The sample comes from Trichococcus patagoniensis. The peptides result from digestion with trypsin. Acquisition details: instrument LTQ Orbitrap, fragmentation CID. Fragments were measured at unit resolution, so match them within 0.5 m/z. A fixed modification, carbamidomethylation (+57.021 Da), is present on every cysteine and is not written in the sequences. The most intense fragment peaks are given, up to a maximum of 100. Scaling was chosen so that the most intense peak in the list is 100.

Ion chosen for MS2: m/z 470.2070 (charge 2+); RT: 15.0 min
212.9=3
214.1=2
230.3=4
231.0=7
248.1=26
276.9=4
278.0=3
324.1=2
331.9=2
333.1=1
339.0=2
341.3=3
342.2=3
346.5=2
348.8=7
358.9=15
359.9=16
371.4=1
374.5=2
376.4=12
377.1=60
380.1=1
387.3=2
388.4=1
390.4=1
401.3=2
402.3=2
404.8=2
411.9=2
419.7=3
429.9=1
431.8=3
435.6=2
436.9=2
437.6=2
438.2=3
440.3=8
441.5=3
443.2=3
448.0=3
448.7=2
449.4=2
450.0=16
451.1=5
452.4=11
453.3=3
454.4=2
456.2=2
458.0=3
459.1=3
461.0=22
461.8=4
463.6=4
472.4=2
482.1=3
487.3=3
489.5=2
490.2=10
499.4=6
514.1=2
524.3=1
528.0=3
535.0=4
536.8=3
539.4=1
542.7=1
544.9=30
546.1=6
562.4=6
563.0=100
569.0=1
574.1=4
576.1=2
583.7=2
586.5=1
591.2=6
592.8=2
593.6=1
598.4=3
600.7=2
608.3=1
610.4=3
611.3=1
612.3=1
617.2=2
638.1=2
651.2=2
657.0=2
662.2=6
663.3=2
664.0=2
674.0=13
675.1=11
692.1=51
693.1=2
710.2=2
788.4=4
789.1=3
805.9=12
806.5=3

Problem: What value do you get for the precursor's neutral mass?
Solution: The expression (m/z − 1.00728) × 2 evaluates to 938.399 Da.

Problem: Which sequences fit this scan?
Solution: YNATIEND
Confidence: 99%

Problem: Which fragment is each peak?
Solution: y2 = 248.1 | y3-H2O = 358.9 | y3-NH3 = 359.9 | y3 = 377.1 | b4 = 450.0 | b4 iso1 = 451.1 | prec-H2O(2+) = 461.0 | y4 = 490.2 | b5 = 563.0 | y5-NH3 = 574.1 | y5 = 591.2 | y6 = 662.2 | y6 iso1 = 663.3 | b6 = 692.1 | b6 iso1 = 693.1

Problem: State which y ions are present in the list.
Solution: y2, y3, y4, y5 and y6.

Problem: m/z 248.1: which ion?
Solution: The peak at m/z 248.1 is the ion y2, which here means the last 2 residues (ND), charge 1+.